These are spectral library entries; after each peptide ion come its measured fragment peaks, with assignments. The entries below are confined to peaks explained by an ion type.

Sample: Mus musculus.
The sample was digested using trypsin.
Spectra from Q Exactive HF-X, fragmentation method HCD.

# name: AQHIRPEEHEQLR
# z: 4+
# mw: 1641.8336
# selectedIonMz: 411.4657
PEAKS
481.920 <100.0> (y11+++)
175.119 <79.7> (y1)
545.305 <71.0> (y4)
519.263 <53.4> (y8++)
416.262 <45.8> (y3)
653.845 <44.1> (y10++)
183.077 <39.0> (b2-NH3)
436.232 <36.0> (y10+++)
288.203 <26.7> (y2)
597.303 <21.1> (y9++)
200.103 <19.4> (b2)
341.685 <18.1> (y5++)
682.359 <16.4> (y5)
961.488 <6.8> (b8)
1037.491 <5.9> (y8)
811.412 <5.2> (y6)
940.451 <3.4> (y7)
//
Match probability: 99%

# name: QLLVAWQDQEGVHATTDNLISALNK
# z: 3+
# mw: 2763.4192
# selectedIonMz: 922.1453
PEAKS
355.234 <100.0> (b3)
214.155 <86.3> (a2)
242.150 <84.0> (b2)
1156.079 <78.2> (y21++)
1120.555 <72.5> (y20++)
532.309 <63.8> (y5)
1397.734 <61.9> (y13)
261.156 <54.3> (y2)
338.207 <52.7> (b3-NH3)
1262.648 <45.3> (y23++ isotope)
1205.607 <44.7> (y22++)
437.276 <41.8> (b4-NH3)
1260.679 <36.4> (y12)
963.484 <31.8> (y18++)
1019.000 <30.6> (y19-NH3++)
224.139 <29.1> (b2-H2O)
916.147 <28.7> (p-H2O+++)
374.242 <27.1> (y3)
1027.511 <27.0> (y19++)
337.223 <26.7> (b3-H2O)
1262.147 <26.6> (y23++)
445.276 <21.4> (y4)
508.315 <21.2> (b5-NH3)
872.531 <19.8> (y8)
699.374 <18.3> (y13++)
897.457 <17.9> (y17-NH3++)
1553.833 <16.3> (y15)
645.396 <14.8> (y6)
436.299 <14.5> (b4-H2O)
454.304 <12.6> (b4)
777.422 <11.9> (y15++)
507.333 <10.8> (b5-H2O)
1349.690 <10.5> (b12-H2O)
743.875 <7.5> (b13-H2O++)
1682.868 <6.9> (y16)
1925.946 <5.9> (y18)
694.397 <5.8> (b6-NH3)
//
Match probability: 99%

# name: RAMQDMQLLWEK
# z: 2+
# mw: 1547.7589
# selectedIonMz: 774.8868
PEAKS
129.102 <100.0> (y1-H2O)
159.092 <92.0> (immonium W)
147.113 <66.3> (y1)
1087.538 <61.9> (b9)
462.234 <43.2> (y3)
974.454 <38.4> (b8)
258.144 <33.9> (y2-H2O)
861.360 <26.7> (b7)
602.267 <26.1> (b5)
1273.619 <21.1> (b10)
1402.657 <15.2> (b11)
575.322 <12.0> (y4)
431.187 <11.6> (b7++)
487.732 <11.2> (b8++)
1374.654 <4.7> (y11-H2O)
//
Match probability: 99%

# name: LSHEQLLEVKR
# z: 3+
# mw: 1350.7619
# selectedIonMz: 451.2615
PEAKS
531.325 <100.0> (y4)
175.119 <76.2> (y1)
402.283 <47.1> (y3)
595.283 <42.4> (b5)
173.129 <40.9> (a2)
110.072 <37.9> (immonium H)
644.410 <37.3> (y5)
384.556 <33.3> (y9+++)
708.367 <28.0> (b6)
225.099 <24.7> (internal SH)
303.214 <23.1> (y2)
576.330 <19.3> (y9++)
413.566 <19.3> (y10+++)
619.847 <17.4> (y10++)
201.645 <14.8> (y3++)
513.314 <13.4> (y4-H2O)
1014.589 <10.0> (y8)
757.493 <9.6> (y6)
885.553 <7.7> (y7)
821.445 <2.8> (b7)
868.523 <1.6> (y7-NH3)
997.576 <1.4> (y8-NH3)
//
Match probability: 99%

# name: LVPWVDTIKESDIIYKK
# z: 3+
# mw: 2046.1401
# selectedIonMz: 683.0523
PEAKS
185.165 <100.0> (a2)
612.338 <91.9> (y15+++)
918.003 <70.3> (y15++)
159.092 <58.1> (immonium W)
776.434 <52.6> (y13++)
147.113 <48.3> (y1)
869.473 <42.7> (y14++)
213.160 <31.9> (b2)
995.539 <24.0> (y8)
498.233 <19.4> (internal PWVD)
438.273 <18.9> (y3)
726.906 <17.0> (y12++)
1123.640 <17.0> (y9)
866.504 <15.0> (y7)
489.278 <14.9> (y8-H2O++)
383.207 <14.3> (internal VPW)
1452.780 <8.0> (y12)
1337.747 <5.5> (y11)
1236.704 <4.5> (y10)
//
Match probability: 99%